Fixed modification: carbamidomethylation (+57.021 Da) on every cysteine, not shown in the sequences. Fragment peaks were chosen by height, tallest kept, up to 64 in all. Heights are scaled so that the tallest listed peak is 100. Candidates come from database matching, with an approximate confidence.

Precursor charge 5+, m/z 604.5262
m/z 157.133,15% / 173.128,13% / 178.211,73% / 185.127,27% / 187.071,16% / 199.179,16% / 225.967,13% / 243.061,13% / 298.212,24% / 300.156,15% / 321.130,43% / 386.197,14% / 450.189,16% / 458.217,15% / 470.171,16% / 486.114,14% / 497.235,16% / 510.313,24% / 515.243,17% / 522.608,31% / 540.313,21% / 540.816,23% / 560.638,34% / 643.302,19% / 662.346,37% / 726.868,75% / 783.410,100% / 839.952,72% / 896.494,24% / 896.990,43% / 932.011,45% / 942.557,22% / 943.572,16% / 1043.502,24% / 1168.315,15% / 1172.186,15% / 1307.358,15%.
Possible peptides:
1) GTGGEIQLTDAIALLIEEDHPVHVVVHR | probable
Elemental formula: C133H216N38O42
Theoretical neutral mass: 3017.5934 Da
Mass error: +0.4 ppm
Intensity explained: 67%
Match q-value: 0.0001
Protein's organism: Mycolicibacterium smegmatis
Measured neutral mass: 3017.595 Da
Peak annotations:
  157.133 int AI-CO
  185.127 int AI
  187.071 int GE
  298.212 int IAL
  300.156 int GEI
  497.235 b6-H2O
  510.313 y4
  515.243 b6
  522.608 y13^3+
  540.313 y9^2+
  540.816 y9^2+ isotope
  643.302 b7
  662.346 y11^2+
  726.868 y12^2+
  783.410 y13^2+
  839.952 y14^2+
  896.494 y15^2+
  896.990 y15^2+ isotope
  932.011 y16^2+
  942.557 y8
  1043.502 b11

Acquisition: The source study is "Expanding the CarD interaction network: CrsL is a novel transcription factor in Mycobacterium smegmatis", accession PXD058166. Sample species: Mycolicibacterium smegmatis. Sample details: material: cells; genotype: ApeB-FLAG; treatment: anhydrotetracycline induction; dose: 10 ng/mL anhydrotetracycline; time: stationary phase (24 h); medium: Middlebrook 7H9 with 0.2% glycerol and 0.05% Tween 80; extract: anti-FLAG immunoprecipitation eluate. The protease here was trypsin. Which instrument and fragmentation? Orbitrap Fusion Lumos and HCD.